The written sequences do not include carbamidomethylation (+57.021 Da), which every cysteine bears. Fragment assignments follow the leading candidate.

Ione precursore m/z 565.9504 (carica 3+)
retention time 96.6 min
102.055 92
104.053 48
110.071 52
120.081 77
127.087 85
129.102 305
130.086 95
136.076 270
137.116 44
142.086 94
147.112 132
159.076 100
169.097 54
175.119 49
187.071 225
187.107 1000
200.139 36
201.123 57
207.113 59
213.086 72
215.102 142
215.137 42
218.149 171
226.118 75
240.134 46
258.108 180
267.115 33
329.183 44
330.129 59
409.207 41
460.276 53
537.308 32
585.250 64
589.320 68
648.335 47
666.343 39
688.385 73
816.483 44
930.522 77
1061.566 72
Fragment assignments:
102.06  immonium E
104.05  immonium M
129.10  y1-H2O
130.09  y1-NH3
136.08  immonium Y
147.11  y1
159.08  internal DA-CO
187.07  internal DA
187.11  a2
200.14  y2-H2O
201.12  y2-NH3
215.10  b2
218.15  y2
258.11  internal DAA
329.18  y3-H2O
330.13  b3
460.28  y4
589.32  y5
648.34  y11++
688.39  y6
816.48  y7
930.52  y8
1061.57  y9
Leading candidate: DVDAAYMNKVELEAK [0.70]; DVDAAYMNKVELQ(deam)AK [0.20]
Another sequence also explains some of the peaks.

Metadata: The sample was taken from Homo sapiens. Conditions of this sample: material: breast tumour tissue (FFPE) spiked with super-SILAC mix. Digestion: trypsin. MS2 fragmentation method: HCD.